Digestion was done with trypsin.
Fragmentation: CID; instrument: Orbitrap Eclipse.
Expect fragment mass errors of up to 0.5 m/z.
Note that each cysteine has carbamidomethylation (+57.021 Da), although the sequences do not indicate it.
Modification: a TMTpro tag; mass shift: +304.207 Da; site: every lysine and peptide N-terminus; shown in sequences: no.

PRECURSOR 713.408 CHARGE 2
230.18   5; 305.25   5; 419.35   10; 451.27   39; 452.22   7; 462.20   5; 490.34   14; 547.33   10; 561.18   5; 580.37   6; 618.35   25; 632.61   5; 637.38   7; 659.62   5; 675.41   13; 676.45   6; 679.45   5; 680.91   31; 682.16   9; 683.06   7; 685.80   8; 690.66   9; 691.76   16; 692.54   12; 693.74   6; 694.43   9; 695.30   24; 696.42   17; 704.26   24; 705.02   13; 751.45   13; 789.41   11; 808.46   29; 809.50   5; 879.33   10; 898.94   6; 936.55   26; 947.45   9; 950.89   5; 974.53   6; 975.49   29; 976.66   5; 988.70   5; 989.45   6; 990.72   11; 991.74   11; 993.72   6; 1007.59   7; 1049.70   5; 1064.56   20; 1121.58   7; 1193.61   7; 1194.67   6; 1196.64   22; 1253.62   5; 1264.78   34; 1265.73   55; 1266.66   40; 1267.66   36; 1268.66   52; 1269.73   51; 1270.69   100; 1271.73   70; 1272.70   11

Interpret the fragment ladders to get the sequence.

The 2+ precursor at m/z 713.408 corresponds to a neutral mass of 1424.801 Da.

Reading from the C-terminal end, the y series starts at water plus a proton (19.018):
y1 451.27: +432.25 = K(+304.21)
y2 637.38: +186.11 = W
y3 694.43: +57.05 = G
y4 751.45: +57.02 = G
y5 808.46: +57.01 = G
y(n) 936.55: +128.09 = a gap that may be Q, or A + G (this step gives no order)
y(n) 1007.59: +71.04 = A
y(n) 1064.56: +56.97 = G
From the final y ion to the whole peptide (MH+): 361.25 = G with the terminal +304.21

The b ladder begins at 1.007 (a proton) and is read from the N-terminus:
b(n) 419.35: +418.34 = possibly N, or G + G, after taking off the terminal +304.21
b(n) 490.34: +70.99 = A
b(n) 547.33: +56.99 = G
b(n) 618.35: +71.02 = A
b(n) 675.41: +57.06 = G
b(n) 789.41: +114.00 = possibly N, or G + G
b(n) 975.49: +186.08 = W
From the end of the b ladder to the whole peptide (MH+, less water): 432.31 = K(+304.21)

Peptide match GGAGAGGGWK; calc. mass 1424.802 Da.

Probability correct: 99%
Fragment assignments:
mz,ion
451.27,y1
975.49,b9
808.46,y5
936.55,y7
618.35,b5
704.26,prec-H2O++
1064.56,y9
490.34,b3
675.41,b6
751.45,y4
789.41,b8
547.33,b4
419.35,b2
694.43,y3
947.45,a9
637.38,y2
1007.59,y8
452.22,y1 13C
989.45,y8-H2O
976.66,b9 13C
462.20,a3
809.50,y5 13C